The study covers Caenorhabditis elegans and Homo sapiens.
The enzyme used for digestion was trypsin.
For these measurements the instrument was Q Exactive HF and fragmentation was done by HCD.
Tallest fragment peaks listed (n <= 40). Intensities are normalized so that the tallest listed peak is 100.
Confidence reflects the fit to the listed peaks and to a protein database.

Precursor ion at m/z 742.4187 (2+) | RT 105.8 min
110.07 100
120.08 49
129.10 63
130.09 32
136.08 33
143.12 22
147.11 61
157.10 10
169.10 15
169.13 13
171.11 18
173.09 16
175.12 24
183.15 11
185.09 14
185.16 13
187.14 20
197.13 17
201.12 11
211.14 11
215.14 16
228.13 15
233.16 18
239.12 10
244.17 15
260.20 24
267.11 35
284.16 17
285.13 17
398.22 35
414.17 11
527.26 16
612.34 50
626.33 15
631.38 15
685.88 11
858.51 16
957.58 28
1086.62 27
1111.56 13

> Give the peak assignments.
147.11 (y1+ +K), 260.20 (y2+ +I), 631.38 (y6+), 858.51 (y8+ +NL), 957.58 (y9+ +V), 1086.62 (y10+ +E), 612.34 (y11++ +H), 685.88 (y12++ +F), 398.22 (b3+ +IFH), 527.26 (b4+ +E), 626.33 (b5+ +V), 1111.56 (b10+), 129.10 (y1-H2O+), 130.09 (y1-NH3+), 233.16 (a2+), 143.12 (int GL-CO), 171.11 (int GL), 201.12 (int LS), 228.13 (int NL), 239.12 (int HE-CO), 267.11 (int HE), 110.07 (immonium H), 120.08 (immonium F)

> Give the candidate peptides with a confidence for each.
IFHEVNLSNGLIK
Probability correct: 0.99

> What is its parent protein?
WD_REPEATS_REGION domain-containing protein (CELE_K05C4.5, Q9XUU8, Caenorhabditis elegans), residues 532 to 544.

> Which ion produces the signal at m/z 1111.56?
For m/z 1111.56, the assignment is b10+: the first 10 residues (IFHEVNLSNG), charge 1+.